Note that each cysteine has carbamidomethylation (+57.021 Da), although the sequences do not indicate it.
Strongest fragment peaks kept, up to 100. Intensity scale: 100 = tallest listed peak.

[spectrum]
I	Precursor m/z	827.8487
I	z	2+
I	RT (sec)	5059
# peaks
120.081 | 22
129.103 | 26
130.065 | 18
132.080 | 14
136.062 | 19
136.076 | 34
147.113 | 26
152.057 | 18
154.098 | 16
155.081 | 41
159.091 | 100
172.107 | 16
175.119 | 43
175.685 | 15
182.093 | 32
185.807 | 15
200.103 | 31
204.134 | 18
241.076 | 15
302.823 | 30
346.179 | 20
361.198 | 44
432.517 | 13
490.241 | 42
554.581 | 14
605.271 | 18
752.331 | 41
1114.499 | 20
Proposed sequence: QAWSNNSDFDEWR, 99%
Modified residues: none; Theoretical neutral mass: 1653.6808 Da; Bonds covered: 6 of 12; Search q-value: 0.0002; Order taken from the database: Q1-A2, W3-D8
Ion assignments: 159.091 (immonium W), 361.198 (y2), 175.119 (y1), 490.241 (y3), 752.331 (y5), 182.093 (b2-H2O), 200.103 (b2), 120.081 (immonium F), 605.271 (y4), 172.107 (a2)

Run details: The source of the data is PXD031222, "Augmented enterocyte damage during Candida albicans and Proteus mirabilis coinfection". Species in the dataset: Candida albicans and Proteus mirabilis HI4320. Recorded for this sample: strain: HI4320; medium: KBM cell culture medium; treatment: none (unconditioned medium); time: 5 h. Enzyme: trypsin. Instrument = Q Exactive HF.